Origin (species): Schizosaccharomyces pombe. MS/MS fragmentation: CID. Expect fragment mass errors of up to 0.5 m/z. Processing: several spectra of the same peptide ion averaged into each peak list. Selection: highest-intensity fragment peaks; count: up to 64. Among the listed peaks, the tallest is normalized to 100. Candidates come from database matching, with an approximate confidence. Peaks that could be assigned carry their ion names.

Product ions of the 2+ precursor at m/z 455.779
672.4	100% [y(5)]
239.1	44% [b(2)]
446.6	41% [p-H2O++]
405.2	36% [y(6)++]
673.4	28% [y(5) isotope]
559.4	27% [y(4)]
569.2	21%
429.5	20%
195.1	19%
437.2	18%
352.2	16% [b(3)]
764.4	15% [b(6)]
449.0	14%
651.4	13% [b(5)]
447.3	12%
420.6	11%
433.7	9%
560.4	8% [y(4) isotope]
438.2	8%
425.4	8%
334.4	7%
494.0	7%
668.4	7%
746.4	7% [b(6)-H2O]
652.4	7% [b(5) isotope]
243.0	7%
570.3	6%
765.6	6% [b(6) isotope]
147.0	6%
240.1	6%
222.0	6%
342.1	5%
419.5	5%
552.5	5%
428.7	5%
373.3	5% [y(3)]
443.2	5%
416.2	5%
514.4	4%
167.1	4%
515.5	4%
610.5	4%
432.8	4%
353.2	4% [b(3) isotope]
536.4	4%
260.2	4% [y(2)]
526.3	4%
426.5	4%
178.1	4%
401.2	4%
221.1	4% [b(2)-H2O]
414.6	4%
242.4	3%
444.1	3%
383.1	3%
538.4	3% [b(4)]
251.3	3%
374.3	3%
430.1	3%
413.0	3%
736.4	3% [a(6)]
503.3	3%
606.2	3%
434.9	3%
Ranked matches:
* THIWLIK | 99%
Mods: none
Monoisotopic mass: 909.5436 Da
Intensity explained: 56%
Order taken from the database: none